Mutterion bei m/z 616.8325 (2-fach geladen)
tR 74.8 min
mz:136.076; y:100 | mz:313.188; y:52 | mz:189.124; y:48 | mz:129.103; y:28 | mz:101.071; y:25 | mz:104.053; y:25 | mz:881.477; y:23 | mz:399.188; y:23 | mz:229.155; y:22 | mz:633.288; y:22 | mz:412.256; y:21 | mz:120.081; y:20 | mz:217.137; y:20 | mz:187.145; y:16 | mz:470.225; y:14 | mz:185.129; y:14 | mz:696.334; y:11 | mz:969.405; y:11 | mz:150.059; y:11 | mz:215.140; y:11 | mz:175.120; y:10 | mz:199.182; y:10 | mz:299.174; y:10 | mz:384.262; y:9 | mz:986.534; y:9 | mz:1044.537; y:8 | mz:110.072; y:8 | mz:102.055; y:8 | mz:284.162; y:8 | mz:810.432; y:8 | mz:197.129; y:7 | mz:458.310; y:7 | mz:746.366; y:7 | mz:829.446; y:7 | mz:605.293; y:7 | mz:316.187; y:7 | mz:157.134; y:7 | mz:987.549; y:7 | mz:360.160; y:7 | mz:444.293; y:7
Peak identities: 136.08 [immonium Y], 313.19 [b3], 189.12 [y2], 101.07 [immonium Q], 881.48 [b9], 399.19 [int(PVSD)], 633.29 [int(PVSDAY)], 412.26 [b4], 470.23 [int(PVSDA)], 185.13 [b2], 299.17 [int(AQV)], 384.26 [a4], 1044.54 [b10], 284.16 [int(PVS)], 810.43 [b8], 197.13 [int(VP)], 157.13 [a2]
Best candidate: IAQVPVSDAYLG (confident, 99%)
Formula: C56H89N13O18; Cleavage: one end was not made by the enzyme; Residues whose order the peaks leave open: I1-A2, P5-D8, L11-G12

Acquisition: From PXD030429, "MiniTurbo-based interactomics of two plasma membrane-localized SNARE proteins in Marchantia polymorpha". Material from Marchantia polymorpha was analysed. Proteolysis: trypsin. Mass spectrometer: Q Exactive. Fragmentation method: HCD.